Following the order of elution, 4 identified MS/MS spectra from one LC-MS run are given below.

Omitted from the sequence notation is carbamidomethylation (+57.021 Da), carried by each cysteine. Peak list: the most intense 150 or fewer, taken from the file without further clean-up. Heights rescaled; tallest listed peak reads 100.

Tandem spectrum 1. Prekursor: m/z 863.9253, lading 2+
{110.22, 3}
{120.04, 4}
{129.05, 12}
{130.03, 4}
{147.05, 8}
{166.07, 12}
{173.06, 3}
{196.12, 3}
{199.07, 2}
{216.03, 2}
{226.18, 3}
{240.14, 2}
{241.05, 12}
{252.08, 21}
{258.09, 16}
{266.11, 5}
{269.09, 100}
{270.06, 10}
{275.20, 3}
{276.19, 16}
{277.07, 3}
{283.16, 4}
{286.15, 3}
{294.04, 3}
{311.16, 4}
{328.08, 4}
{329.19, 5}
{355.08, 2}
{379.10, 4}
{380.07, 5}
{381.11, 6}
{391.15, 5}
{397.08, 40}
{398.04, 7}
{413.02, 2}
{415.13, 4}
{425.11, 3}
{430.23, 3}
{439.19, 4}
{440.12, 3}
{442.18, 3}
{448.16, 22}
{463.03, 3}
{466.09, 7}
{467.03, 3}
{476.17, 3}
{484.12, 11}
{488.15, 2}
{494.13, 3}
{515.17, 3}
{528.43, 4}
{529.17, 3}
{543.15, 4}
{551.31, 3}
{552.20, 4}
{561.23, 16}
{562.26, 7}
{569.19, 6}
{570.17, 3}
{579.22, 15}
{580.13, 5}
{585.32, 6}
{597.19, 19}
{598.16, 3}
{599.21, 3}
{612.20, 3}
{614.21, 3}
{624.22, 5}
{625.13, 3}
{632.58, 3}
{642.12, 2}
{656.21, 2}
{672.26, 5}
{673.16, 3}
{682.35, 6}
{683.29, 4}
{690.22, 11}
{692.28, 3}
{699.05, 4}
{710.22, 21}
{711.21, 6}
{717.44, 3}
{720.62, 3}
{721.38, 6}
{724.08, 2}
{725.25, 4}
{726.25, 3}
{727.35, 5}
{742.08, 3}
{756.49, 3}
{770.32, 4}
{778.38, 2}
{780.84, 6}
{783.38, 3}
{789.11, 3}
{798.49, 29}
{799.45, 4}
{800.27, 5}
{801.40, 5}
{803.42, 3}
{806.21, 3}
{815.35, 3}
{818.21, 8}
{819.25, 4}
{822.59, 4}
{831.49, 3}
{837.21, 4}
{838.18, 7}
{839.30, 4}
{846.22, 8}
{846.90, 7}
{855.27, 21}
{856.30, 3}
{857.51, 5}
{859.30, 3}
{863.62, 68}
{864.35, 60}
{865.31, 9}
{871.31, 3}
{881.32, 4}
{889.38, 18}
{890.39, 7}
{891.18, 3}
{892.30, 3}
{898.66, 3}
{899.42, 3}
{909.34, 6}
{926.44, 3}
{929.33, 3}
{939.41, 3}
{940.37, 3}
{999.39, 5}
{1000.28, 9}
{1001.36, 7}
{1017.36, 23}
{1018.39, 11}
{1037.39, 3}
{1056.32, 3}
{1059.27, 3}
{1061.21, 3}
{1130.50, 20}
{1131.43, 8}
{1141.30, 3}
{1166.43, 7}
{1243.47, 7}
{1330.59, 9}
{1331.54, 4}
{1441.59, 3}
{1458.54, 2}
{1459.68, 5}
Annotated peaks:
y(1) 147.05
y(2) 276.19
y(3) 391.15
y(4) 448.16
y(5) 561.23
y(6) 690.22
y(8) 889.38
y(9) 1017.36
y(10) 1130.50
y(12) 1330.59
y(14)++ 798.49
b(2) 269.09
b(3) 397.08
b(4) 484.12
b(5) 597.19
b(6) 710.22
b(8) 909.34
b(9) 1037.39
b(10) 1166.43
y(1)-H2O 129.05
y(2)-H2O 258.09
y(6)-H2O 672.26
y(7)-H2O 800.27
y(8)-H2O 871.31
y(9)-H2O 999.39
b(3)-H2O 379.10
b(3)-NH3 380.07
b(4)-H2O 466.09
b(5)-H2O 579.22
b(6)-H2O 692.28
a(2) 241.05
a(5) 569.19
a(6) 682.35
b(3) isotope 398.04
y(5) isotope 562.26
b(5) isotope 598.16
b(6) isotope 711.21
y(8) isotope 890.39
y(9) isotope 1018.39
y(10) isotope 1131.43
y(12) isotope 1331.54
Proposed sequence: MHQSLIQAQELGDEK, firm, 99%
Calculated monoisotopic mass: 1725.8356 Da
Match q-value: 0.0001
Protein's organism: Drosophila melanogaster
Observed mass: 1725.836 Da
Order taken from the database: none

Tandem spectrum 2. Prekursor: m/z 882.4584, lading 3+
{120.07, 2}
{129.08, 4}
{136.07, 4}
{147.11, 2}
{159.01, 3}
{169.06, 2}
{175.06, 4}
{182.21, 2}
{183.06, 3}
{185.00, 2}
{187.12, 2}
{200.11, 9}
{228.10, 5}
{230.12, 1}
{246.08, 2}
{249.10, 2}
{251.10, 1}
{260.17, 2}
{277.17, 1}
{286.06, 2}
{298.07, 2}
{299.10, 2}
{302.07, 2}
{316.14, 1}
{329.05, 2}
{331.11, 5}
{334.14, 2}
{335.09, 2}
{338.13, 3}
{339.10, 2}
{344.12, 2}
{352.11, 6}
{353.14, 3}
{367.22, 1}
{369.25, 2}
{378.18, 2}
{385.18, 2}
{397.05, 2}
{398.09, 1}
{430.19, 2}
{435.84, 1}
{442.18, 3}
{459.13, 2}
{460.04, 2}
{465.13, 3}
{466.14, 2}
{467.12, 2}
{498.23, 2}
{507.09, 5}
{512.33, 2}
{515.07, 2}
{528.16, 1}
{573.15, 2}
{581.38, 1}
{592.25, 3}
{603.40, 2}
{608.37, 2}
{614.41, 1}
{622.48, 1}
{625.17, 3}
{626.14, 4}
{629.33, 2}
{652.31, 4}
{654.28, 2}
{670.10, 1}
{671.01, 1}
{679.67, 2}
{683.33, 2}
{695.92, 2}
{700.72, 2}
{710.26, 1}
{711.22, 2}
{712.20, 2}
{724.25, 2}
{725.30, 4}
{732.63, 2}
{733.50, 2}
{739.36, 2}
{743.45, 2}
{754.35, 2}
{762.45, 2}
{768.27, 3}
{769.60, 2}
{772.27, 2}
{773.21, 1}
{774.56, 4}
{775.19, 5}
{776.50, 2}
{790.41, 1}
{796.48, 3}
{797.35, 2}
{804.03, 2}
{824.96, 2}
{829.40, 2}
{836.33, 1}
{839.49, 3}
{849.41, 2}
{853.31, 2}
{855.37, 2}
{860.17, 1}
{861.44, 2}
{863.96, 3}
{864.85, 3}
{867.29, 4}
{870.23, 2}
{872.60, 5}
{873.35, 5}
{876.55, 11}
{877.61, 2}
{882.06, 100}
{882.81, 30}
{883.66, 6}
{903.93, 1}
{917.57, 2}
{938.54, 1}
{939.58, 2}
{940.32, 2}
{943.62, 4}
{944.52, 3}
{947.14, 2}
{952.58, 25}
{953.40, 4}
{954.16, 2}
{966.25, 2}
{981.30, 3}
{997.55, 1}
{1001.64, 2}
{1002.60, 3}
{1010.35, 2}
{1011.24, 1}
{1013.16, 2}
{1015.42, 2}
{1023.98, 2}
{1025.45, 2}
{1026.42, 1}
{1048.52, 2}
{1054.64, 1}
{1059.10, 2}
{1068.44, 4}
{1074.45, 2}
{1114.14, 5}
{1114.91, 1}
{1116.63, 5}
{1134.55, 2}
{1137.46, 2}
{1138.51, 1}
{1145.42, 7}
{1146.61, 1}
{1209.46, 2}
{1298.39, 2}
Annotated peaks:
y(1) 175.06
y(2) 246.08
y(4) 442.18
y(6) 652.31
y(7) 739.36
y(8) 796.48
y(9) 867.29
y(10) 981.30
y(11) 1068.44
y(18)++ 903.93
y(19)++ 952.58
y(21)++ 1059.10
y(22)++ 1116.63
b(2) 228.10
b(8) 839.49
b(9) 940.32
b(4)-NH3 397.05
b(6)-H2O 625.17
b(6)-NH3 626.14
b(7)-NH3 725.30
a(2) 200.11
precursor-H2O+++ 876.55
Proposed sequence: QVSVDNVPTVSSHNLSNAGSPLPVAR, firm, 99%
Calculated monoisotopic mass: 2644.3569 Da
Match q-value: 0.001
Observed mass: 2644.353 Da
Order taken from the database: Q1-V2, S3-V4, N6-V7, V10-L15, P21-L22, P23-V24

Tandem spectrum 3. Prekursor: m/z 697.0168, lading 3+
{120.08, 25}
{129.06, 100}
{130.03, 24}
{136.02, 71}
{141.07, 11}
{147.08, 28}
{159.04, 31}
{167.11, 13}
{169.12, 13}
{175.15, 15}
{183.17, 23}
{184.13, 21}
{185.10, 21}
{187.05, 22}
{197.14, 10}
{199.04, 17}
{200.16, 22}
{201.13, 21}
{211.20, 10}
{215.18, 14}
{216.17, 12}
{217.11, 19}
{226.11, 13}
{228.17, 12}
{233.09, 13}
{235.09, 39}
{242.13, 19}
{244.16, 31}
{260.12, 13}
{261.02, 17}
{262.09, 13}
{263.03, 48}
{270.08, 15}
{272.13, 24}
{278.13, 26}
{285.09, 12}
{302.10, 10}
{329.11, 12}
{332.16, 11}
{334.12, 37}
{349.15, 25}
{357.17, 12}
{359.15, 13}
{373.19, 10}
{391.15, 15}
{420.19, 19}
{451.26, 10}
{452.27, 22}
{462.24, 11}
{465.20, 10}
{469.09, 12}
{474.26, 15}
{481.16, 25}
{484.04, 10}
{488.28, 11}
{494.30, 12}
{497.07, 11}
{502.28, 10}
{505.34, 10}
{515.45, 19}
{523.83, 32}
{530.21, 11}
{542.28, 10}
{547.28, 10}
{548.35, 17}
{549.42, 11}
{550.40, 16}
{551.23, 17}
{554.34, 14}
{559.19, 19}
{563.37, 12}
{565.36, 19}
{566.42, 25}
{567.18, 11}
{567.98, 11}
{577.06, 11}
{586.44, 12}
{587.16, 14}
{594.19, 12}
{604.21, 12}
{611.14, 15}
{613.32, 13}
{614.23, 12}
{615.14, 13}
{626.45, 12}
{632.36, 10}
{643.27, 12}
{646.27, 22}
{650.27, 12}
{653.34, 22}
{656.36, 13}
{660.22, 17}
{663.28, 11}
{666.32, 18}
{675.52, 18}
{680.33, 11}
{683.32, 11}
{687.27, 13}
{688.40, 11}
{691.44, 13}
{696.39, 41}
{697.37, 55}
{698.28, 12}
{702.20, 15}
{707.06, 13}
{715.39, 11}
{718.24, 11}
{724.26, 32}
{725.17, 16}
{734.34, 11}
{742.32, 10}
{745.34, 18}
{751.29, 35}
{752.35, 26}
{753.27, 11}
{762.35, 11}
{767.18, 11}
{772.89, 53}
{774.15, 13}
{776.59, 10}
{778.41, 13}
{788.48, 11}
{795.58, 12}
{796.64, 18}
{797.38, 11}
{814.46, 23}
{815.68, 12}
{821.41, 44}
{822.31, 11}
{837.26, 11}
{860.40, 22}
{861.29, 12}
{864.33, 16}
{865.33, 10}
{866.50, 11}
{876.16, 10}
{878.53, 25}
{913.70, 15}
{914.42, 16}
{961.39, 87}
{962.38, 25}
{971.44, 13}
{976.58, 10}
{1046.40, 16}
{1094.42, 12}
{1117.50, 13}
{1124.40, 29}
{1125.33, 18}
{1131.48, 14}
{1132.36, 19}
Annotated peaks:
y(1) 147.08
y(2) 278.13
y(3) 349.15
y(4) 420.19
y(6) 650.27
y(7) 751.29
y(8) 864.33
y(9) 961.39
y(12)++ 683.32
y(15)++ 878.53
y(17)++ 971.44
b(2) 263.03
b(3) 334.12
b(4) 497.07
b(5) 611.14
b(6) 724.26
b(7) 837.26
b(10)++ 613.32
y(1)-H2O 129.06
y(2)-H2O 260.12
y(3)-NH3 332.16
y(7)-NH3 734.34
b(5)-NH3 594.19
a(2) 235.09
immonium Y 136.02
b(6) isotope 725.17
y(8) isotope 865.33
y(9) isotope 962.38
Proposed sequence: M(+15.99)DAYNIIKYPLTTEAAMK, firm, 99%
Calculated monoisotopic mass: 2088.0272 Da
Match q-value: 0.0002
Protein's organism: Drosophila melanogaster
Observed mass: 2088.029 Da
Order taken from the database: K8-Y9, T13-E14

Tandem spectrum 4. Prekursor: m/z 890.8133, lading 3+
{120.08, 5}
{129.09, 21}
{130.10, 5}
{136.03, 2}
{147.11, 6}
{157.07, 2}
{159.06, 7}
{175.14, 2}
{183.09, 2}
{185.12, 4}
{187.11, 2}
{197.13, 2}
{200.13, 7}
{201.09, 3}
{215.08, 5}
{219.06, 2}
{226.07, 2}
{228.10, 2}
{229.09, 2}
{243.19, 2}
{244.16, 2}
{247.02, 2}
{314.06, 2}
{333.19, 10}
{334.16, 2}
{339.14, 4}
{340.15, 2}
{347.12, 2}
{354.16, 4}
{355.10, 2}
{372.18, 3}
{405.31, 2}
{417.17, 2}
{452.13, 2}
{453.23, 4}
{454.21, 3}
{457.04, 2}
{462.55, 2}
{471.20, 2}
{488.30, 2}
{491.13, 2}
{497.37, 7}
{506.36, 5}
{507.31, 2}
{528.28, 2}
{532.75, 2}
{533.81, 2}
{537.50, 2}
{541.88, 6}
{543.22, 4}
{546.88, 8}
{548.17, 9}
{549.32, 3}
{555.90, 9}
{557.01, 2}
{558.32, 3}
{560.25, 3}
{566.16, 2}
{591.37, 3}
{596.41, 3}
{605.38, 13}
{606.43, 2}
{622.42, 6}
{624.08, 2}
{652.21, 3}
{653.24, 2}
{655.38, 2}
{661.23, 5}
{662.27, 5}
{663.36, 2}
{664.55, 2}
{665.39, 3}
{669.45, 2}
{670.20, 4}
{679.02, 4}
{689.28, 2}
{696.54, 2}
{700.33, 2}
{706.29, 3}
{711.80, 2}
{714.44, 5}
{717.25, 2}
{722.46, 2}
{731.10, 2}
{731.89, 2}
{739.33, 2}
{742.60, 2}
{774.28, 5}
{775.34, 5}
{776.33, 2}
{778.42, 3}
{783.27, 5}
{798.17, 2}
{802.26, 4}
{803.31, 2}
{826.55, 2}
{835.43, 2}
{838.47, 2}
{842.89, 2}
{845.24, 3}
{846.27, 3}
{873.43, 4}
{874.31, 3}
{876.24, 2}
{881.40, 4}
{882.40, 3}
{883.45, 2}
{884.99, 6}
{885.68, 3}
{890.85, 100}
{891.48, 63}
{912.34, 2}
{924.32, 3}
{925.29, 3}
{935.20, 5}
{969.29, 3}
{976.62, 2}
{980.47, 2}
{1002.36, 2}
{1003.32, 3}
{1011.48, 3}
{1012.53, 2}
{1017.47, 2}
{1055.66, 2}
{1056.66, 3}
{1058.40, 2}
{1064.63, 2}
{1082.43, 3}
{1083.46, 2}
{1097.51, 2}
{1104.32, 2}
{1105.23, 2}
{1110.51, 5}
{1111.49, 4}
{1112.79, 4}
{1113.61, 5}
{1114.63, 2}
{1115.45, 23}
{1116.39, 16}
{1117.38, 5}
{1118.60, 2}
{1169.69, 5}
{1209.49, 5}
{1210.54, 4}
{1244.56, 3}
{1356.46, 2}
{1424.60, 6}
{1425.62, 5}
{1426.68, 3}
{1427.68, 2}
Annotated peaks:
y(1) 147.11
y(2) 333.19
y(4) 560.25
y(5) 689.28
y(6) 802.26
y(9) 1115.45
y(19)++ 1064.63
b(2) 185.12
b(5) 543.22
b(7) 739.33
b(9) 924.32
b(10) 1011.48
b(10)++ 506.36
b(11) 1110.51
b(11)++ 555.90
b(12) 1209.49
b(12)++ 605.38
b(13) 1356.46
b(13)++ 679.02
b(14)++ 714.44
b(18)++ 935.20
b(22)++ 1169.69
y(1)-H2O 129.09
y(9)-H2O 1097.51
a(2) 157.07
precursor-H2O+++ 884.99
immonium F 120.08
immonium W 159.06
y(6) isotope 803.31
b(10) isotope 1012.53
b(11) isotope 1111.49
y(9) isotope 1116.39
b(12) isotope 1210.54
Proposed sequence: SPTTRPVGQSVVFAKPTDLENIWK, firm, 99%
Calculated monoisotopic mass: 2669.4177 Da
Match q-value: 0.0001
Observed mass: 2669.418 Da
Order taken from the database: S1-P2, T3-R5, P6-V7, G8-Q9, P16-D18, N21-I22

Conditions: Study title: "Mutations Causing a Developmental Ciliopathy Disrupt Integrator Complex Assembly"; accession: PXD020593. The study's record names Drosophila melanogaster and Homo sapiens. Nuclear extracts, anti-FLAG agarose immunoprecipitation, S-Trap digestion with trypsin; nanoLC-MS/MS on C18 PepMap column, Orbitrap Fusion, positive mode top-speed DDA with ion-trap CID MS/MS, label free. Conditions of this sample: strain: S2. Enzyme: trypsin. Data were collected on Orbitrap Fusion. Low-resolution MS/MS; allow 0.5 m/z on fragment masses.